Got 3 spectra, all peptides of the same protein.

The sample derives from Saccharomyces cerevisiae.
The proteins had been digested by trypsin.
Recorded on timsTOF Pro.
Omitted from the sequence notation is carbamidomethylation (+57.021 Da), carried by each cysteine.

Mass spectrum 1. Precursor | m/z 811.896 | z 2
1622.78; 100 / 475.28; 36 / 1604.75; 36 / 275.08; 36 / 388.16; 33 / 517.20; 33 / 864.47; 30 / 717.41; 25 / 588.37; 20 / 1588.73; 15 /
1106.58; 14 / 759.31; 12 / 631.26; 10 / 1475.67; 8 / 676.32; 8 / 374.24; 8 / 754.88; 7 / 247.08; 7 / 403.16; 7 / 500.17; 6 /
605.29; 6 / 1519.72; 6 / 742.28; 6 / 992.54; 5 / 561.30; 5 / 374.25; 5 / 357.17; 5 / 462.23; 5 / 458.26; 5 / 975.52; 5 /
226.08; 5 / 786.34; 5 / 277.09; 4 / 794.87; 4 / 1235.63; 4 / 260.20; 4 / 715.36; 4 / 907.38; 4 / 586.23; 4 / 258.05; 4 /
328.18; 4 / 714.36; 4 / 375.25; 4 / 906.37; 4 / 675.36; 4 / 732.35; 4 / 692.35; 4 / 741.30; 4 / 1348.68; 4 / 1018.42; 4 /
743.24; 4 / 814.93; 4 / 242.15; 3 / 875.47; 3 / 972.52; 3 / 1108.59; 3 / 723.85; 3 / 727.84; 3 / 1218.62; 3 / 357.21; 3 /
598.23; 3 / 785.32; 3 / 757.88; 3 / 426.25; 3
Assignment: NCLENQFEITNLK
Probability correct: 99%
Peak labels: a2 247.08, b2-NH3 258.05, y2 260.20, b2 275.08, internal-LEN 357.17, y3-NH3 357.21, y3 374.24, b3 388.16, internal-CLE 403.16, y4-NH3 458.26, y4 475.28, b4-NH3 500.17, b4 517.20, y5 588.37, b5 631.26, y6 717.41, b6-H2O 741.30, b6-NH3 742.28, y12(2+) 754.88, b6 759.31, y7 864.47, b7 906.37, b7 isotope 907.38, y8-NH3 975.52, y8 992.54, y9 1106.58, y10-NH3 1218.62, y10 1235.63, y11 1348.68, p 1622.78

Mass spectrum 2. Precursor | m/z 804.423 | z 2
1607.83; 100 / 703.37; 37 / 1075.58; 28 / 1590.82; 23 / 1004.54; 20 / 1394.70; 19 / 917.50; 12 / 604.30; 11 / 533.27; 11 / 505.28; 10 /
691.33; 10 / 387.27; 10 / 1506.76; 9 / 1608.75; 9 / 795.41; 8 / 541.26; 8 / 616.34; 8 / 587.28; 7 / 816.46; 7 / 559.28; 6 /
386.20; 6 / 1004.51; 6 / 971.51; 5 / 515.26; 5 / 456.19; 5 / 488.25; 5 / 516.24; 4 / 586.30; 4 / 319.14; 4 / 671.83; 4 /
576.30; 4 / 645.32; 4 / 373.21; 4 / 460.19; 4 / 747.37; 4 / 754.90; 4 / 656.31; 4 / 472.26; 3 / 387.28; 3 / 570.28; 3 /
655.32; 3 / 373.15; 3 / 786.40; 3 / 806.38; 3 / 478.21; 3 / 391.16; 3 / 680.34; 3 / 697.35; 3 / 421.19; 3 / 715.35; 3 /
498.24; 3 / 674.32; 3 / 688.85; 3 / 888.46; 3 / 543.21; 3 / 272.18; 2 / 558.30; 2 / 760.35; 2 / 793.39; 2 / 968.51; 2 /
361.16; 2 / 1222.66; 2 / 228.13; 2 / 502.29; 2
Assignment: TLNGFASTLSNDVLR
Probability correct: 99%
Peak labels: internal-LN 228.13, internal-NGF 319.14, b4 386.20, y3 387.27, y4 502.29, a5 505.28, b5-H2O 515.26, b5-NH3 516.24, b5 533.27, b6-H2O 586.30, b6-NH3 587.28, b6 604.30, y5 616.34, b7-NH3 674.32, y13-NH3(2+) 688.85, b7 691.33, y13(2+) 697.35, y6 703.37, p-H2O(2+) 795.41, y7 816.46, y8 917.50, y9 1004.54, y10 1075.58, p 1607.83

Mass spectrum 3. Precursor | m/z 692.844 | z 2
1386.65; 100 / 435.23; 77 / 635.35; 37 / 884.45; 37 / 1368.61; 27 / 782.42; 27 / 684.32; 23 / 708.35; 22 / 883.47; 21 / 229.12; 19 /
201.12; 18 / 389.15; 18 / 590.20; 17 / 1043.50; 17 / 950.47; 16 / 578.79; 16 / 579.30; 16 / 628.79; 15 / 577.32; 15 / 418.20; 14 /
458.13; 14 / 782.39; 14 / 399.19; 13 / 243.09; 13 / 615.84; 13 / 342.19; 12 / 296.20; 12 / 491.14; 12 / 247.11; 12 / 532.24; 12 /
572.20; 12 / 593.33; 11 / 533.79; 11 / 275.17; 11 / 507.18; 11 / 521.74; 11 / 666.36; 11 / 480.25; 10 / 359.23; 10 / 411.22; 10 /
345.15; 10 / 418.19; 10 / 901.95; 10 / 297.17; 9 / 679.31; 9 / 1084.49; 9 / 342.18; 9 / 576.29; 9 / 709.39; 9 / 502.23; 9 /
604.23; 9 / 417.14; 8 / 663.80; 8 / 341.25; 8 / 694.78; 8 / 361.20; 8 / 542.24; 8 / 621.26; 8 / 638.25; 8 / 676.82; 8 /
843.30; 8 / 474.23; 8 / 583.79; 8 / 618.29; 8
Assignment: DLLCTFTVPYR
Probability correct: 90%
Peak labels: a2 201.12, b2 229.12, y3-NH3 418.20, y3 435.23, b4 502.23, y9(2+) 578.79, y5 635.35, y6 782.42, y7 883.47, b8 950.47, y8 1043.50

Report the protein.
Nucleoporin NUP120 (NUP120, P35729).

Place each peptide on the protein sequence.
TLNGFASTLSNDVLR (512-526), NCLENQFEITNLK (556-568), DLLCTFTVPYR (810-820).

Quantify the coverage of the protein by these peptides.
Residue count: 39 covered of 1037 total (4%).